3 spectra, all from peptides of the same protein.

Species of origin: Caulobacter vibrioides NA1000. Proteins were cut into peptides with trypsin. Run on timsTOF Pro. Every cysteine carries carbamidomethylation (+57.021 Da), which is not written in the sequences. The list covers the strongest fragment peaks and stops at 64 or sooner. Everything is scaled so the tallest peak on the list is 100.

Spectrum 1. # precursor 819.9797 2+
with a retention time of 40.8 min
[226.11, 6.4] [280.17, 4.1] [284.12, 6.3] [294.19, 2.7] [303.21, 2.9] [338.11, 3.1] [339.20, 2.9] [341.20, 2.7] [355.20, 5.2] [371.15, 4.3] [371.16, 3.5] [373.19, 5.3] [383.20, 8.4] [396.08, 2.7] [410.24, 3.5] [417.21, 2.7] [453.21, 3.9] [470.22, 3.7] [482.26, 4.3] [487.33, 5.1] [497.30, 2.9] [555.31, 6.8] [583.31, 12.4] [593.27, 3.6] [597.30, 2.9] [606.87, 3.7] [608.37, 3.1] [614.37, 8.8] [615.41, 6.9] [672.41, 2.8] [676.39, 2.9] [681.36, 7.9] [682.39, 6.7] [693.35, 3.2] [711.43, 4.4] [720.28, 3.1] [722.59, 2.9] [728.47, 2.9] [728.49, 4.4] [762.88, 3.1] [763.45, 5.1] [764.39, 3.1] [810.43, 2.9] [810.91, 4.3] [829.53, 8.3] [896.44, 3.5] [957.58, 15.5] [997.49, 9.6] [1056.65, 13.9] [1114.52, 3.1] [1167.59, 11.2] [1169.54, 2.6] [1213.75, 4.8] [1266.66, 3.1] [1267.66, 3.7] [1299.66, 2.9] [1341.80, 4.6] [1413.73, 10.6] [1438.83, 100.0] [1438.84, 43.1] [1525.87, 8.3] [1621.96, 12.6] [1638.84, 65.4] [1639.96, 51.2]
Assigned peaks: 280.17 b3-H2O, 303.21 y2, 383.20 int PEGV, 482.26 int PEGVV, 487.33 y4, 555.31 a6, 583.31 b6, 606.87 y11++, 682.39 b7, 728.49 y6, 763.45 y14++, 810.43 b8, 829.53 y7, 957.58 y8, 1056.65 y9, 1341.80 y12, 1438.84 y13, 1525.87 y14
Candidates: {"LSPEGVVQTLQALKR": "confident, 99%"}

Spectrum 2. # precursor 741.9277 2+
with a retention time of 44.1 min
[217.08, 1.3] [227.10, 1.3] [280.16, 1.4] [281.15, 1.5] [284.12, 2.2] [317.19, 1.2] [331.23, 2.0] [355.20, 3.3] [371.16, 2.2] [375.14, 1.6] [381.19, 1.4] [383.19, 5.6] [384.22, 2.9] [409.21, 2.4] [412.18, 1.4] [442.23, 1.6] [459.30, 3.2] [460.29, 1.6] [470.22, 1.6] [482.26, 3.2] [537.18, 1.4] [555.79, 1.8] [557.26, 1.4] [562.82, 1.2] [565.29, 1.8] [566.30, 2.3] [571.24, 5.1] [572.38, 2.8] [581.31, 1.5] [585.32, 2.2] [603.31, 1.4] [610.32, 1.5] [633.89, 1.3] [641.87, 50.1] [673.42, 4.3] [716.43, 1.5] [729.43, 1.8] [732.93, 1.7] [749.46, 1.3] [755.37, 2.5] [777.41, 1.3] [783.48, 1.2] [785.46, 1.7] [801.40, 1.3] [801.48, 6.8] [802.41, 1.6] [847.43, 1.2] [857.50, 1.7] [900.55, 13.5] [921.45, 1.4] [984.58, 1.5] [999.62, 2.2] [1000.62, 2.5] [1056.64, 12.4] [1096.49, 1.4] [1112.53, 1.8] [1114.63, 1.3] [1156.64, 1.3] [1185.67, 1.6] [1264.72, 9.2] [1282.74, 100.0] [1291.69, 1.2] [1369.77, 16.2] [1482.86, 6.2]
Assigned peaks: 227.10 int PE, 280.16 b3-H2O, 371.16 int SPEG, 409.21 b4-H2O, 572.38 y5, 610.32 int PEGVVQ, 641.87 y12++, 673.42 y6, 732.93 parent-H2O++, 783.48 y7-H2O, 801.48 y7, 900.55 y8, 999.62 y9, 1000.62 y9 13C, 1056.64 y10, 1185.67 y11, 1264.72 y12-H2O, 1282.74 y12, 1369.77 y13, 1482.86 parent
Candidates: {"LSPEGVVQTLQALK": "confident, 99%"}

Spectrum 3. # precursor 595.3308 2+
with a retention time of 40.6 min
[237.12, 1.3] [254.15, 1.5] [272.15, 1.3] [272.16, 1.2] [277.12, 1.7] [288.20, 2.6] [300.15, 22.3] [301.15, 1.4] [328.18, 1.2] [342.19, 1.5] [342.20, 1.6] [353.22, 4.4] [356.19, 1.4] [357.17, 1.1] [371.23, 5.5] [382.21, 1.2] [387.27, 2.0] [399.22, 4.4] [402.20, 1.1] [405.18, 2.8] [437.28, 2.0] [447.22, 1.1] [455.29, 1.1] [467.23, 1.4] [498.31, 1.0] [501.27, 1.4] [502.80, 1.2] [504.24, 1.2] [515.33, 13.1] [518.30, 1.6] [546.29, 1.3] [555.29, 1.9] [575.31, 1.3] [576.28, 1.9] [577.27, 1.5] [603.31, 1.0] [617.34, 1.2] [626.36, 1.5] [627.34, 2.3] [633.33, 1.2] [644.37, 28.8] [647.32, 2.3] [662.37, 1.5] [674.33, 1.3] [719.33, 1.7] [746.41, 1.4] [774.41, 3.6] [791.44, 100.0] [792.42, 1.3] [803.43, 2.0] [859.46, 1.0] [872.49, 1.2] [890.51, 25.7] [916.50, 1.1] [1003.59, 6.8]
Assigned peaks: 272.16 a3, 277.12 int FE, 288.20 y2, 300.15 b3, 357.17 int EQV, 371.23 a4, 387.27 y3, 399.22 b4, 405.18 int FEQ, 504.24 int VFEQ, 515.33 y4, 518.30 a5, 546.29 b5, 626.36 y5-H2O, 627.34 y5-NH3, 644.37 y5, 774.41 y6-NH3, 791.44 y6, 872.49 y7-H2O, 890.51 y7, 1003.59 y8
Candidates: {"ADLVFEQVLR": "confident, 99%"}

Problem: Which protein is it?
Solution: Exopolyphosphatase (ppx1, A0A0H3C928).

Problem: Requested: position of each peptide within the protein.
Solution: LSPEGVVQTLQALK (53-66), LSPEGVVQTLQALKR (53-67), ADLVFEQVLR (374-383).

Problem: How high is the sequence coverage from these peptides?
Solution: The covered part amounts to 25 of 499 residues (5%).